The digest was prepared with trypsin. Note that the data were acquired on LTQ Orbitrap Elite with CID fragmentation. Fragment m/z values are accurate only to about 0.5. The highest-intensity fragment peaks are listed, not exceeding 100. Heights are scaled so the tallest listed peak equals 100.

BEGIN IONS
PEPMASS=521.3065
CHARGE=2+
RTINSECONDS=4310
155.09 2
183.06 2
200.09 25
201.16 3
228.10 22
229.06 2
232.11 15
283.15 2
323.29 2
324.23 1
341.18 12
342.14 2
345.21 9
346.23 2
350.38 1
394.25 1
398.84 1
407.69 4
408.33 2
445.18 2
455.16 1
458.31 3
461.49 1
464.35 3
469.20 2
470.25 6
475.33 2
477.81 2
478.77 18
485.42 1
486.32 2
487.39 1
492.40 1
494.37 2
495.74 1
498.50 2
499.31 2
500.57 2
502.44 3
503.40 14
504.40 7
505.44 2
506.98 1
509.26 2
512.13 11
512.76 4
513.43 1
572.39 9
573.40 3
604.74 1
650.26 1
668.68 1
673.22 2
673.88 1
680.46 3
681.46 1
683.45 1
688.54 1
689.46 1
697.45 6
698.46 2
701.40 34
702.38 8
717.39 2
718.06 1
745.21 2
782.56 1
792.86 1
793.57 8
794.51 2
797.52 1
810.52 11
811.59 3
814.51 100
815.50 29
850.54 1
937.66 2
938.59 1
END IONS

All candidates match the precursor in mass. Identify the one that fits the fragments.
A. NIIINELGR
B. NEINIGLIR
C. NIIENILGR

Result: C, NIIENILGR. Totals of matched b and y ions: 10 for A, 2 for B and 13 for C.

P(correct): 99%
Explained peaks: a2 = 200.09; b2 = 228.10; y2 = 232.11; b3 = 341.18; y3 = 345.21; y7²⁺ = 407.69; y4 = 458.31; y8²⁺ = 464.35; b4 = 470.25; precursor-H2O²⁺ = 512.13; y5 = 572.39; y5 iso1 = 573.40; b6-NH3 = 680.46; b6-NH3 iso1 = 681.46; b6 = 697.45; b6 iso1 = 698.46; y6 = 701.40; y6 iso1 = 702.38; b7-NH3 = 793.57; b7-NH3 iso1 = 794.51; b7 = 810.52; b7 iso1 = 811.59; y7 = 814.51; y7 iso1 = 815.50